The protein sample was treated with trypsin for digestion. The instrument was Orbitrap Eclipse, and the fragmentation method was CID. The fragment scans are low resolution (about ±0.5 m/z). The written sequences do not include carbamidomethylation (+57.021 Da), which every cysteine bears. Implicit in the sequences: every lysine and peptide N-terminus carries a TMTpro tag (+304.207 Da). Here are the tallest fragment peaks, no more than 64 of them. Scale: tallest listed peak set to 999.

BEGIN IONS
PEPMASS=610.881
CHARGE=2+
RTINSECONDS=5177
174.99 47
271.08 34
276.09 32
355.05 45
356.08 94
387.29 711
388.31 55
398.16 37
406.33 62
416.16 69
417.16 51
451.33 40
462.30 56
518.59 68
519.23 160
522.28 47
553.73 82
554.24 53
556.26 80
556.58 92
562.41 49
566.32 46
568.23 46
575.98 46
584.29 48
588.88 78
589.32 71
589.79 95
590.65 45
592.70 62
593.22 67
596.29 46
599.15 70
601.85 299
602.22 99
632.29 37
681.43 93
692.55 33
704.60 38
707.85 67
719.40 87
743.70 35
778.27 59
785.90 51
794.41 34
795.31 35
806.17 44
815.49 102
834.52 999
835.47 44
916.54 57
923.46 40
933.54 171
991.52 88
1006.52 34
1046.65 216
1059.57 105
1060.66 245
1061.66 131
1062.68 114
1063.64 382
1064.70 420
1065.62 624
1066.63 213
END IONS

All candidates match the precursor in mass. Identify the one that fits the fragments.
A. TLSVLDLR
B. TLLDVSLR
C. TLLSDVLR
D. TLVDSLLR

Answer: C (TLLSDVLR).

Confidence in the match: 0.99
Ion assignments: {"y1": 174.99, "y2-NH3": 271.08, "y3": 387.29, "y3 13C": 388.31, "b1": 406.33, "b2": 519.23, "y5": 589.32, "prec-H2O++": 601.85, "b3": 632.29, "b4": 719.40, "y7": 815.49, "b5": 834.52, "b5 13C": 835.47, "b6": 933.54, "b7": 1046.65}